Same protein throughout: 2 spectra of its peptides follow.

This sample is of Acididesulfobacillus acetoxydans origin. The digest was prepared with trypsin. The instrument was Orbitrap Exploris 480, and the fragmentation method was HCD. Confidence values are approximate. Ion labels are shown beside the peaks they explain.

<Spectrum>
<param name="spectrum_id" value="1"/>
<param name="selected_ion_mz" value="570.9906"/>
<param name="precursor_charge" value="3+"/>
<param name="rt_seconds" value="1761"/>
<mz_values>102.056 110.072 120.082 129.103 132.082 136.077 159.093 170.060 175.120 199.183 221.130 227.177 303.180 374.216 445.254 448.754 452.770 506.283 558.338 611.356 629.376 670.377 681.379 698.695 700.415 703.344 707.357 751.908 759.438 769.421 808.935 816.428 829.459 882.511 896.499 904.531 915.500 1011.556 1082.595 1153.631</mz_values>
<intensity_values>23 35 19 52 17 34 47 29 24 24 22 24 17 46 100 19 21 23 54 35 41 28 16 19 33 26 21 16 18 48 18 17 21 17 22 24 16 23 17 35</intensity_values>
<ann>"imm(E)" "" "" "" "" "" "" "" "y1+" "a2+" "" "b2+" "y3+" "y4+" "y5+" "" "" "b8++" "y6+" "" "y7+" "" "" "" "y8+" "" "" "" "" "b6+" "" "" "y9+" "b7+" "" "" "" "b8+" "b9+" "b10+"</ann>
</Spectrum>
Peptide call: LIREQELEAALAAAGR
Probability correct: 99%

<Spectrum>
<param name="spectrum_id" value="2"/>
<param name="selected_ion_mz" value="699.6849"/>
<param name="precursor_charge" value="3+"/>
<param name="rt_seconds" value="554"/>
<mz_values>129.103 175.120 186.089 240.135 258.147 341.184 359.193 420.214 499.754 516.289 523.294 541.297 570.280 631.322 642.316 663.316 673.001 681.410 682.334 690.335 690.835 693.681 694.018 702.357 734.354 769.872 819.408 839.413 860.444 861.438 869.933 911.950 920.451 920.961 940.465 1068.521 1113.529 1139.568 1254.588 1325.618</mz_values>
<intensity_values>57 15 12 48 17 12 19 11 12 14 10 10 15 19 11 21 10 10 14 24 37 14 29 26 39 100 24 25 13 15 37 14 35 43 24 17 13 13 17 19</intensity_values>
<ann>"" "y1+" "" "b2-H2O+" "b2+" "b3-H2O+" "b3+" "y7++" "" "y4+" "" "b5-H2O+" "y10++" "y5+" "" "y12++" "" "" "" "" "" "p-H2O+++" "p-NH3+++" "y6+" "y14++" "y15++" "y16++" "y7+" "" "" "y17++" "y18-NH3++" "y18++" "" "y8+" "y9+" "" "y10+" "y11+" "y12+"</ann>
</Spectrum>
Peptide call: EKTTVAAAADAQTHADNVQR
Probability correct: 99%

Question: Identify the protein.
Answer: NlpC/P60 family (DEACI_1563, A0A8S0W3F5).

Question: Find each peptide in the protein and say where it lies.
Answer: EKTTVAAAADAQTHADNVQR (237-256), LIREQELEAALAAAGR (257-272).

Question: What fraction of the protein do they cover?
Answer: Sequence coverage: 36/414 residues, 9%.